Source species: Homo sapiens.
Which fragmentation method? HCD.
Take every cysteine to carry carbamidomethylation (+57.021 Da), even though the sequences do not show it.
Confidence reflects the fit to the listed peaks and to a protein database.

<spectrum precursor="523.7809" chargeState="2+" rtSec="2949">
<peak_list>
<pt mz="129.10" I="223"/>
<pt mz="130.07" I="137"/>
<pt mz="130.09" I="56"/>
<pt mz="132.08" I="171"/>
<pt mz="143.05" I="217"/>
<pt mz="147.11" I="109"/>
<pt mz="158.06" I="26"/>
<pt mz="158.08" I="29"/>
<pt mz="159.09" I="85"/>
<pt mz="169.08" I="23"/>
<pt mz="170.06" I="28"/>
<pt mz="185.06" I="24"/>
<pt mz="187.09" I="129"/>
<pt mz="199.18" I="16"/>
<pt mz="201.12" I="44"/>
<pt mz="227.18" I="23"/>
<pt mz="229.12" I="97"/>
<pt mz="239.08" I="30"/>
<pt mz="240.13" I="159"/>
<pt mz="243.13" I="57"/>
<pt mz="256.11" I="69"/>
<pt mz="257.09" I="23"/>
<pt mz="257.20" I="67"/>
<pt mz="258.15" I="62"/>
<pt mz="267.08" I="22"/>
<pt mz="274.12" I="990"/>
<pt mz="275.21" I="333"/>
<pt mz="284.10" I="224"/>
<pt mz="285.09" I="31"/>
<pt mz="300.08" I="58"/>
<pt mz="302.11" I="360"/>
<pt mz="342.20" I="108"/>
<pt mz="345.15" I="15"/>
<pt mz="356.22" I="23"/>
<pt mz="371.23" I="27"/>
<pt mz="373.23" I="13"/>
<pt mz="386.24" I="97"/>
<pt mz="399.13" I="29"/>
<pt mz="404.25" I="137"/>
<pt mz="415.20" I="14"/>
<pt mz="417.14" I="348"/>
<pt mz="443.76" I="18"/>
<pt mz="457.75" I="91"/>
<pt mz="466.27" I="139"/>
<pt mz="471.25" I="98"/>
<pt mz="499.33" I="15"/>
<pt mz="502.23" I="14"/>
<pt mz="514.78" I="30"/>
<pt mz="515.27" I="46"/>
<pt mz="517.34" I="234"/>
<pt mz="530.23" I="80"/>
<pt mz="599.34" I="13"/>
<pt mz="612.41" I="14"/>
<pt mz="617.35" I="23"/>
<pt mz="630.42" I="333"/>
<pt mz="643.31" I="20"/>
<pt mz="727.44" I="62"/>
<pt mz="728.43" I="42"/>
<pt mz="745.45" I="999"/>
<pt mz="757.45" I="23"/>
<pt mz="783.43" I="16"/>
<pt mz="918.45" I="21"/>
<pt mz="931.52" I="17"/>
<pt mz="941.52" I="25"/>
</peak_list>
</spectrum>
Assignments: 147.11 (y1 +K); 275.21 (y2 +K); 404.25 (y3 +E); 517.34 (y4 +L); 630.42 (y5 +L); 745.45 (y6 +D); 373.23 (y6^2); 931.52 (y7 +W); 466.27 (y7^2); 302.11 (b2 +DW); 417.14 (b3 +D); 530.23 (b4 +L); 643.31 (b5 +L); 129.10 (y1-H2O); 130.09 (y1-NH3); 257.20 (y2-H2O); 386.24 (y3-H2O); 499.33 (y4-H2O); 612.41 (y5-H2O); 727.44 (y6-H2O); 457.75 (y7-NH3^2); 284.10 (b2-H2O); 399.13 (b3-H2O); 274.12 (a2); 502.23 (a4); 514.78 (precursor-H2O^2); 515.27 (precursor-NH3^2); 199.18 (internal LL-CO); 201.12 (internal DL-CO); 227.18 (internal LL); 229.12 (internal DL); 240.13 (internal EK-H2O); 243.13 (internal LE); 258.15 (internal EK); 342.20 (internal DLL); 356.22 (internal LLE); 371.23 (internal LEK); 415.20 (internal WDL); 471.25 (internal DLLE); 159.09 (imm W)
Assignment: DWDLLEKK, 0.99
Modified residues: none; Chemical formula: C48H75N11O15; Monoisotopic mass: 1045.5444 Da; Mass error: +2.7 ppm; Intensity explained: 83%; Bonds covered: 7 of 7; Source protein: Protein kinase C zeta type (PRKCZ, Q05513); Residues: 522-529; Protein's organism: Homo sapiens; Neutral mass: 1045.547 Da